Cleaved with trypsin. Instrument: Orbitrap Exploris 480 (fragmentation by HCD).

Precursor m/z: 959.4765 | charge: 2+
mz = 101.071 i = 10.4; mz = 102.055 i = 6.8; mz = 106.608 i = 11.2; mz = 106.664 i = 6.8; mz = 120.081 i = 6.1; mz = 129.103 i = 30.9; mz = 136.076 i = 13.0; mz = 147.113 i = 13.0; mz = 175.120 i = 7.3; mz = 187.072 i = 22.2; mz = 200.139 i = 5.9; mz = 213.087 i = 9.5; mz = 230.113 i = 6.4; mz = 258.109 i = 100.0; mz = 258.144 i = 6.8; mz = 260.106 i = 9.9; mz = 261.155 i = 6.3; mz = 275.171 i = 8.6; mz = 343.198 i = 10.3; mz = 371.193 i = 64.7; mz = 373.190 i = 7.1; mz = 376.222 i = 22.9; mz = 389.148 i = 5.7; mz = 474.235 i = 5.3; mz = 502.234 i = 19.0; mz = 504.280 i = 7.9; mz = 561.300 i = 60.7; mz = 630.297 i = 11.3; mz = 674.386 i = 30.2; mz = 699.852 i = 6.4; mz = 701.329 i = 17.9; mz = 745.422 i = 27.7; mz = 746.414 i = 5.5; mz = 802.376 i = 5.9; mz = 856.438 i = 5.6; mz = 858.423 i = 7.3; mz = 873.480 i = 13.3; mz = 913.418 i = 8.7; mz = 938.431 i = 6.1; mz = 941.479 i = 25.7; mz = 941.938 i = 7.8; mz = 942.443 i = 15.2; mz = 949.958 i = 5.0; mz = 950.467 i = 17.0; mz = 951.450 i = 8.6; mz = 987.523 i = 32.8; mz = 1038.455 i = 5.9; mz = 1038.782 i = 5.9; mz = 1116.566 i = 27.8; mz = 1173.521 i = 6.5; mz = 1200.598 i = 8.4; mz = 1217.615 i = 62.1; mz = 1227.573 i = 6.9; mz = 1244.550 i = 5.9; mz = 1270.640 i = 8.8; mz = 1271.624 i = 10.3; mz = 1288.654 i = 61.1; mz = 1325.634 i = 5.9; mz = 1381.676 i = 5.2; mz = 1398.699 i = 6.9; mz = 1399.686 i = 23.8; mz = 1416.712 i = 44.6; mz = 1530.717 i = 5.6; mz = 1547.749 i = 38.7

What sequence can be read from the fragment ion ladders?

Charge 2+ and m/z 959.4765 put the neutral mass of the precursor at 1916.938 Da.

We read the y series from the C-terminus, starting from water plus a proton (19.018):
y1 147.113: +128.095 = K
y2 275.171: +128.058 = Q
y3 376.222: +101.051 = T
y4 504.280: +128.058 = Q
y5 561.300: +57.020 = G
y6 674.386: +113.086 = L/I
y7 745.422: +71.036 = A
y8 873.480: +128.058 = Q
y9 987.523: +114.043 = N
y10 1116.566: +129.043 = E
y11 1217.615: +101.049 = T
y12 1288.654: +71.039 = A
y13 1416.712: +128.058 = Q
y14 1547.749: +131.037 = M
From the end of the y ladder to the whole peptide (MH+): 370.20 = a gap (residues unknown)

b series read N-terminus first; origin at a proton (1.007):
b(n) 187.072: +186.065 = perhaps W, or A + D, or E + G (order unknown)
b(n) 258.109: +71.037 = A
b(n) 371.193: +113.084 = L/I
b(n) 502.234: +131.041 = M
b(n) 630.297: +128.063 = Q
b(n) 701.329: +71.032 = A
b(n) 802.376: +101.047 = T
b(n) 1173.521: +371.145 = a gap (residues unknown)
b(n) 1244.550: +71.029 = A

Combined: [186.065]ALMQATENQALGQTQK. These steps give only the mass of each gap. Read L as L or I.

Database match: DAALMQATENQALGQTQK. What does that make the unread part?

DA accounts for the 186.065 gap (calc. 186.064).
The whole peptide comes to 1916.926 Da, against 1916.938 measured.

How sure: 0.99
Fragment ions:
147.113  y1 +K
275.171  y2 +Q
376.222  y3 +T
504.280  y4 +Q
561.300  y5 +G
674.386  y6 +L
745.422  y7 +A
873.480  y8 +Q
987.523  y9 +N
1116.566  y10 +E
1217.615  y11 +T
1288.654  y12 +A
1416.712  y13 +Q
1547.749  y14 +M
187.072  b2 +DA
258.109  b3 +A
371.193  b4 +L
502.234  b5 +M
630.297  b6 +Q
701.329  b7 +A
802.376  b8 +T
1173.521  b11 +ENQ
1244.550  b12 +A
129.103  y1-H2O
258.144  y2-NH3
1200.598  y11-NH3
1270.640  y12-H2O
1271.624  y12-NH3
1398.699  y13-H2O
1399.686  y13-NH3
699.852  y13-H2O(2+)
1530.717  y14-NH3
913.418  b9-H2O
230.113  a3
343.198  a4
950.467  precursor-H2O(2+)
260.106  internal MQ
373.190  internal LMQ
101.071  immonium Q
102.055  immonium E